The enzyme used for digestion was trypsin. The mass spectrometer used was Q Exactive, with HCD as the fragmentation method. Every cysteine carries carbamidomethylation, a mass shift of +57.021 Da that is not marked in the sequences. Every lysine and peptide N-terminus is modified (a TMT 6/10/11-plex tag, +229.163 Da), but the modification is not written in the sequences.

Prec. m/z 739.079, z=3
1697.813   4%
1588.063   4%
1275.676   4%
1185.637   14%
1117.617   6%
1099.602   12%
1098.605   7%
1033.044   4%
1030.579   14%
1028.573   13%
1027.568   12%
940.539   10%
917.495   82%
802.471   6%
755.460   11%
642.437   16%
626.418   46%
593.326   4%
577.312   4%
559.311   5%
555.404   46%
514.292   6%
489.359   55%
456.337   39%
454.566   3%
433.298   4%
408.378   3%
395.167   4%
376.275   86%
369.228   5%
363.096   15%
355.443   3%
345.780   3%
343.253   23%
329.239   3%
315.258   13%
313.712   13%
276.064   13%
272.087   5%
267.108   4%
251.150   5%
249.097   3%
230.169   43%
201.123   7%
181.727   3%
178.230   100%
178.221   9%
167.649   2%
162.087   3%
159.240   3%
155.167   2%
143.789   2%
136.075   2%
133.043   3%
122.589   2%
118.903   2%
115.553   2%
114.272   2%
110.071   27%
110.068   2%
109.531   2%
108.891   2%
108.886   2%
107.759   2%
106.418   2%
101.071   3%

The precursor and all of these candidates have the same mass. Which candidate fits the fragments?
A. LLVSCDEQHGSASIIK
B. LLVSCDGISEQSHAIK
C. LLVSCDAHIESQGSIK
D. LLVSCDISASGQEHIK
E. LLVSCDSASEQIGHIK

Candidate D: LLVSCDISASGQEHIK.

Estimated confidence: very high
Peak assignments: 376.275 = y_1, 917.495 = b_6, 489.359 = y_2, 626.418 = y_3, 555.404 = b_3, 230.169 = whole tag, 456.337 = b_2, 110.071 = imm H, 343.253 = b_1, 642.437 = b_4, 363.096 = SCD internal, 1185.637 = y_9, 1030.579 = b_7, 313.712 = y_3 2+, 276.064 = CD internal, 1028.573 = y_7 M+1, 315.258 = a_1, 1099.602 = b_8-H2O, 1027.568 = y_7, 755.460 = y_4, 940.539 = y_6, 1098.605 = y_8, 201.123 = IS internal, 514.292 = y_7 2+, 802.471 = b_5, 1117.617 = b_8, 369.228 = y_4-H2O 2+, 251.150 = HI internal, 395.167 = QEH internal, 267.108 = EH internal, 593.326 = y_9 2+, 1275.676 = b_10, 133.043 = imm C(cam), 249.097 = EH-H2O internal, 101.071 = imm Q